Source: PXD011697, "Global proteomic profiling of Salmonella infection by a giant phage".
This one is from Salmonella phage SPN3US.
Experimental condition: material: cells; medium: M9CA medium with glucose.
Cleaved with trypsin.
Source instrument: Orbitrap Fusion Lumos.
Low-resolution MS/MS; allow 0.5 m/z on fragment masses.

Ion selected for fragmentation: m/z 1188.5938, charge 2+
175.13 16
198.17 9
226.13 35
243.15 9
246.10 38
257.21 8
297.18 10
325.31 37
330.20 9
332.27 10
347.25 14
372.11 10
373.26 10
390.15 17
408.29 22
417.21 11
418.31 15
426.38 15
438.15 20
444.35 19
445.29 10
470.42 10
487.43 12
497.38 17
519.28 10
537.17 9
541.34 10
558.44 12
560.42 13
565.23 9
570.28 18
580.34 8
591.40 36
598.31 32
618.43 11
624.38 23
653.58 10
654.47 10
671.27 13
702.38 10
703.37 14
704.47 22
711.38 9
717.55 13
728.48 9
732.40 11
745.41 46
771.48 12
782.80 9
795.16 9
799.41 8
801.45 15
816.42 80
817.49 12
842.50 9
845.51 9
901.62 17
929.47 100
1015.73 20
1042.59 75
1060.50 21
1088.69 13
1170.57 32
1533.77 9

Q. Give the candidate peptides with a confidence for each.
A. NMTPQVTAPNAYGWLNVESKR [very high]

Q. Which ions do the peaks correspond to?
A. y1 (175.13); b2 (246.10); b3-NH3 (330.20); b3 (347.25); y3-NH3 (373.26); y3 (390.15); b4-H2O (426.38); b4 (444.35); y4 (519.28); y5 (618.43); b6-NH3 (654.47); b6 (671.27); y6 (732.40); y7 (845.51); y18^2 (1015.73); y9 (1088.69); y13 (1533.77)